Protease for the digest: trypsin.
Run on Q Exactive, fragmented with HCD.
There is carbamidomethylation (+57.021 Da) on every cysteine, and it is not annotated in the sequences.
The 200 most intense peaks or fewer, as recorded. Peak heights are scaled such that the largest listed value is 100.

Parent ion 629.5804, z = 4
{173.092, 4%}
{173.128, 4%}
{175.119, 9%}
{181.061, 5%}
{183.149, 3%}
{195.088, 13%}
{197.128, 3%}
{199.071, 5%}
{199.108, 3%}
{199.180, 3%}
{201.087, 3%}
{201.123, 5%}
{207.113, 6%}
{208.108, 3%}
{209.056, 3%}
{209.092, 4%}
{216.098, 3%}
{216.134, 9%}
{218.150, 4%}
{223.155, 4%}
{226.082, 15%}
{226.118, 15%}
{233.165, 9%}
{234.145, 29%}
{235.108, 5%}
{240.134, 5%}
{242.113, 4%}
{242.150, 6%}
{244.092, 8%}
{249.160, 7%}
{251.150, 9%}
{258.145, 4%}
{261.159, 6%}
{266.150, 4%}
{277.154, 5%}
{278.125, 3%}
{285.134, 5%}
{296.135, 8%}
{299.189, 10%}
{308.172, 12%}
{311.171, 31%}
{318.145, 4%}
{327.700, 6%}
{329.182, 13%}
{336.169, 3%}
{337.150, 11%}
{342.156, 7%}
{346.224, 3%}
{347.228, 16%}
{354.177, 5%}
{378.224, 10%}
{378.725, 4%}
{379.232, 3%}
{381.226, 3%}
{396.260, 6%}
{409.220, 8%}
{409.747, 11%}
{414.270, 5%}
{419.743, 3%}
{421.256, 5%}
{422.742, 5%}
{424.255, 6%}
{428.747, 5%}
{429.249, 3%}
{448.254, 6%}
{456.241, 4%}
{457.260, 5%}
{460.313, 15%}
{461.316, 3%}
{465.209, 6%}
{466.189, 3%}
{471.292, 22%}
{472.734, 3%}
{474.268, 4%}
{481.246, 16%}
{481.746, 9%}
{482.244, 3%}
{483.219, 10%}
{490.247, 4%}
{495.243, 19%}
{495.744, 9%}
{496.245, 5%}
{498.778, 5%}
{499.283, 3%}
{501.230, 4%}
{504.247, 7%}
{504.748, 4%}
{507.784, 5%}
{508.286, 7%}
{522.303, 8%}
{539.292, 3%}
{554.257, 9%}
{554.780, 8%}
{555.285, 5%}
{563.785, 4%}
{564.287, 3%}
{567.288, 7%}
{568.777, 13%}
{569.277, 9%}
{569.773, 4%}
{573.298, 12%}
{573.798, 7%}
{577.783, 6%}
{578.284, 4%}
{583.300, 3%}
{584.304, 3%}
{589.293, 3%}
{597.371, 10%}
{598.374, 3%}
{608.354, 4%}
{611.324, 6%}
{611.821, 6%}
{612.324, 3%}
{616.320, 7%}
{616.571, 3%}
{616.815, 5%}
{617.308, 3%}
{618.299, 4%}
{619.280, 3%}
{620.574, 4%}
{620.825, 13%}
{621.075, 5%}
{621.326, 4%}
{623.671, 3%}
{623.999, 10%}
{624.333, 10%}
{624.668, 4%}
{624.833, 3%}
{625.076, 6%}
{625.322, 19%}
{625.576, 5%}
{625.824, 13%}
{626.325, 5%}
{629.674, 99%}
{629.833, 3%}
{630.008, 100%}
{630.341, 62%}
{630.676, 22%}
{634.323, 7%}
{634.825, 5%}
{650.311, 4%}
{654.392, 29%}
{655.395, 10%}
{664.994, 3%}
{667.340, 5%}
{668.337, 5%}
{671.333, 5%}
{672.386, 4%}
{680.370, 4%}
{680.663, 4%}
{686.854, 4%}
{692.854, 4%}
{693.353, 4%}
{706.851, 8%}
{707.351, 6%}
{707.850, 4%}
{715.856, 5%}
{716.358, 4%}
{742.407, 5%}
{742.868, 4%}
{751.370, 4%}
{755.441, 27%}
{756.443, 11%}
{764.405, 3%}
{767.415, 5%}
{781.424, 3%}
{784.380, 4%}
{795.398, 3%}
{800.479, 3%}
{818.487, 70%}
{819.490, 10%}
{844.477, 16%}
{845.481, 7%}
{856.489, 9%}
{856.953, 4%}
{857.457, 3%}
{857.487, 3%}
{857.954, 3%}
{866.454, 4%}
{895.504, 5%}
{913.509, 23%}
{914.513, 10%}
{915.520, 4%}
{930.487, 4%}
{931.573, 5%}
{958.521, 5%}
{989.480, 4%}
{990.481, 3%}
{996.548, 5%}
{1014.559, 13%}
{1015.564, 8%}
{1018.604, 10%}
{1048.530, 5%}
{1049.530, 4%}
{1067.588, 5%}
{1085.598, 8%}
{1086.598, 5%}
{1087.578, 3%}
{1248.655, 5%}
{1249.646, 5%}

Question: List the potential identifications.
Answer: ENKEALQGHFLYATGTTGHLLSK, firm, 99%

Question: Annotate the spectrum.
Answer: 173.092 (int(AT)); 173.128 (int(LS-CO)); 195.088 (int(GH)); 201.087 (int(EA)); 201.123 (int(LS)); 207.113 (int(YA-CO)); 216.098 (a2+); 216.134 (y2-H2O+); 223.155 (int(HL-CO)); 226.082 (b2-H2O+); 233.165 (int(FL-CO)); 234.145 (y2+); 235.108 (int(YA)); 240.134 (int(KE-H2O)); 242.113 (b4-H2O++); 244.092 (b2+); 249.160 (int(LY-CO)); 251.150 (int(HL)); 258.145 (int(KE)); 261.159 (int(FL)); 277.154 (int(LY)); 278.125 (b5-NH3++); 285.134 (int(HF)); 296.135 (int(TGH)); 299.189 (y5++); 308.172 (int(GHL)); 327.700 (y6++); 342.156 (int(GHF)); 347.228 (y3+); 354.177 (b3-H2O+); 378.224 (y7++); 378.725 (y7++ 13C); 409.220 (int(TGHL)); 419.743 (y8-H2O++); 421.256 (int(GHLL)); 428.747 (y8++); 429.249 (y8++ 13C); 448.254 (y9-H2O++); 457.260 (y9++); 460.313 (y4+); 461.316 (y4+ 13C); 483.219 (b4-H2O+); 495.243 (b9-H2O++); 495.744 (b9-H2O++ 13C); 496.245 (b9-H2O++ 13C2); 498.778 (y10-H2O++); 499.283 (y10-H2O++ 13C); 501.230 (b4+); 504.247 (b9++); 504.748 (b9++ 13C); 507.784 (y10++); 508.286 (y10++ 13C); 554.257 (b5-H2O+); 568.777 (b10-H2O++); 569.277 (b10-H2O++ 13C); 569.773 (b10-H2O++ 13C2); 577.783 (b10++); 578.284 (b10++ 13C); 597.371 (y5+); 598.374 (y5+ 13C); 616.320 (y12-NH3++); 625.076 (p-H2O++++); 625.322 (p-NH3++++); 625.576 (p-NH3++++ 13C); 625.824 (p-NH3++++ 13C2); 634.323 (b11++); 634.825 (b11++ 13C); 654.392 (y6+); 655.395 (y6+ 13C); 667.340 (b6-H2O+); 706.851 (b12-H2O++); 707.351 (b12-H2O++ 13C); 707.850 (b12-H2O++ 13C2); 715.856 (b12++); 716.358 (b12++ 13C); 742.868 (b13-NH3++); 751.370 (b13++); 755.441 (y7+); 756.443 (y7+ 13C); 795.398 (b7-H2O+); 856.489 (y8+); 857.487 (y8+ 13C); 895.504 (y9-H2O+); 913.509 (y9+); 914.513 (y9+ 13C); 915.520 (y9+ 13C2); 989.480 (b9-H2O+); 990.481 (b9-H2O+ 13C); 996.548 (y10-H2O+); 1014.559 (y10+); 1015.564 (y10+ 13C); 1067.588 (y11-H2O+); 1085.598 (y11+); 1086.598 (y11+ 13C); 1248.655 (y12+)
Probably mixed in: AGISIPLHPGAVK [z=2] - 242.150 (b3+); 329.182 (b4+); 471.292 (y5+); 608.354 (y6+); 818.487 (y8+); 931.573 (y9+); 1018.604 (y10+)